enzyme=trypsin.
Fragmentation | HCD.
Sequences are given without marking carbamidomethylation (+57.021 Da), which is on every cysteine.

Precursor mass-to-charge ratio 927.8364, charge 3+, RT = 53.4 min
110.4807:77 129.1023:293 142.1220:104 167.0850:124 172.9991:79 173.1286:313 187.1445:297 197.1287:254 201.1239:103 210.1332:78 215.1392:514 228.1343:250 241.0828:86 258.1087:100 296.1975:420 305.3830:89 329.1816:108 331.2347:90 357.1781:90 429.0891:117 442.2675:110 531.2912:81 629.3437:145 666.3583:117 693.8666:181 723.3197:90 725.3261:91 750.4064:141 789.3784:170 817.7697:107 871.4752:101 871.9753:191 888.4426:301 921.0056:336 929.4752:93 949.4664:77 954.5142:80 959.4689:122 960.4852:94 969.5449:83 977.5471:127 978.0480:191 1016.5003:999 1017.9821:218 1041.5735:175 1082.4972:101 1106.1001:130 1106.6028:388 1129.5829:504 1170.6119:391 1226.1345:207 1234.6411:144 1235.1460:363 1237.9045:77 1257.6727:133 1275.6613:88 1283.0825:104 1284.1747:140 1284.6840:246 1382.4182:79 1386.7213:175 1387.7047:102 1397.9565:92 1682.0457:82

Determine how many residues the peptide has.
It has 24 residues.

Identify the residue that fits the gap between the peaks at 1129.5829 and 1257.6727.
The spacing of 128.0898 matches lysine (K), whose residue mass is 128.0950.

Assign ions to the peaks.
y4 at 531.2912, y6 +EE at 789.3784, y7 +V at 888.4426, y8 +A at 959.4689, y9 +G at 1016.5003, y10 +I at 1129.5829, y11 +K at 1257.6727, y11^2 at 629.3437, y12 +E at 1386.7213, y12^2 at 693.8666, y13^2 +I at 750.4064, y15^2 +EL at 871.4752, y16^2 +V at 921.0056, y17^2 +I at 977.5471, y18^2 +Q at 1041.5735, y19^2 +E at 1106.1001, y20^2 +E at 1170.6119, y21^2 +Q at 1234.6411, y22^2 +V at 1284.1747, b2 +LT at 215.1392, b4 +VQ at 442.2675, y21-17^2 at 1226.1345, y22-17^2 at 1275.6613, b2-18 at 197.1287, b3-18 at 296.1975, a2 at 187.1445, int. TV-28 at 173.1286, int. TV at 201.1239, int. VQ at 228.1343, int. QE at 258.1087, int. TVQ at 329.1816, int. VQE at 357.1781, y15^2 iso1 at 871.9753, y17^2 iso1 at 978.0480, y21^2 iso1 at 1235.1460, y22^2 iso1 at 1284.6840

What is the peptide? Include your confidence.
LTVQEEQIVELIEKIGAVEEELNR
How sure: 99%

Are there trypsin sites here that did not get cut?
The missed-cleavage count is 1, with no cut after K14.

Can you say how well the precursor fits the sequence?
Since the calculated m/z is 927.8342, the error works out to +2.4 ppm.

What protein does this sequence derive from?
Kinesin-like protein KIF11 (KIF11, P52732), residues 412 to 435.